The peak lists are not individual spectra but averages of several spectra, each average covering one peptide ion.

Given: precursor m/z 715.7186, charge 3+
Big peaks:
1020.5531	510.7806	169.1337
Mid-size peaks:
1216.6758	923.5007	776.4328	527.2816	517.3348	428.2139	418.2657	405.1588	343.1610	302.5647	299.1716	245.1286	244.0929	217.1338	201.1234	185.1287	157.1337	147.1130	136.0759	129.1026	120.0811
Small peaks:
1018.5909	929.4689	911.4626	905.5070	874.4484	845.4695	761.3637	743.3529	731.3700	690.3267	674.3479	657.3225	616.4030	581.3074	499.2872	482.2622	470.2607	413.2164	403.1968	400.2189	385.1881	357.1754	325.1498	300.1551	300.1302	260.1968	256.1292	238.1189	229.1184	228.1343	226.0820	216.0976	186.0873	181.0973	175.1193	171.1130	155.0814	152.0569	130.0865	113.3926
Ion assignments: [(147.11, "y1 +K"), (260.20, "y2 +L"), (418.27, "y4 +SA"), (517.33, "y5 +V"), (616.40, "y6 +V"), (776.43, "y7 +C(cam)"), (923.50, "y8 +F"), (1020.55, "y9 +P"), (510.78, "y9^2"), (1216.68, "y11 +PV"), (185.13, "b2 +AL"), (299.17, "b3 +N"), (428.21, "b4 +E"), (527.28, "b5 +V"), (674.35, "b6 +F"), (731.37, "b7 +G"), (929.47, "b9 +PT"), (129.10, "y1-H2O"), (130.09, "y1-NH3"), (201.12, "y4-NH3^2"), (657.32, "b6-NH3"), (911.46, "b9-H2O"), (157.13, "a2"), (400.22, "a4"), (499.29, "a5"), (155.08, "int. GP"), (216.10, "int. NE-CO"), (217.13, "int. PF-CO"), (226.08, "int. NE-H2O"), (228.13, "int. LN"), (229.12, "int. EV"), (238.12, "int. GPT-H2O"), (244.09, "int. NE"), (245.13, "int. PF"), (256.13, "int. GPT"), (325.15, "int. NEV-H2O"), (343.16, "int. NEV"), (357.18, "int. LNE"), (403.20, "int. FGPT"), (405.16, "int. PFC(cam)"), (690.33, "int. PFC(cam)VVS"), (120.08, "imm F")]
Possible sequences:
#1 ALNEVFGPTPVPFC(cam)VVSALK - 99%
Calculated mass: 2144.1340 Da; Intensity explained: 77%; Cleavages seen: 15 of 19

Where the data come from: The sample derives from Escherichia coli. Peptides were fragmented with HCD.